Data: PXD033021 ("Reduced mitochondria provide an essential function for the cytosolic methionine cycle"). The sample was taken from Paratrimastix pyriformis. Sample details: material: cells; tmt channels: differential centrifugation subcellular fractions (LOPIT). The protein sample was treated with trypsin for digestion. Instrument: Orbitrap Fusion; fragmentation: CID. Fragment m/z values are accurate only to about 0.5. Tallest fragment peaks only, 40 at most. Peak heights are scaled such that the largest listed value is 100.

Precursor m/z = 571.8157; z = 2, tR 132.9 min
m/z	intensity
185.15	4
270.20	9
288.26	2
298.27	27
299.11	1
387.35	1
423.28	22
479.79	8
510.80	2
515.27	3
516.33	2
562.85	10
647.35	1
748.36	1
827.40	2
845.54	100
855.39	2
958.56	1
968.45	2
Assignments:
y2	288.26
y3	387.35
y7	845.54
y7²⁺	423.28
y8²⁺	479.79
y9²⁺	515.27
b2	185.15
b3	298.27
a3 or y2-H2O	270.20
p-H2O²⁺	562.85
Candidate: [Acetyl]-AALPTMEVLR (confidence 0.99)
Modifications: acetylation on the N-terminus
Elemental formula: C50H87N13O15S
Calculated monoisotopic mass: 1141.6165 Da
Matched intensity: 93%
Backbone bonds with an ion: 5 of 9
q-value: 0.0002
Protein's organism: Paratrimastix pyriformis
Neutral mass: 1141.617 Da
Order not fixed by the main ion series: P4-E7, L9-R10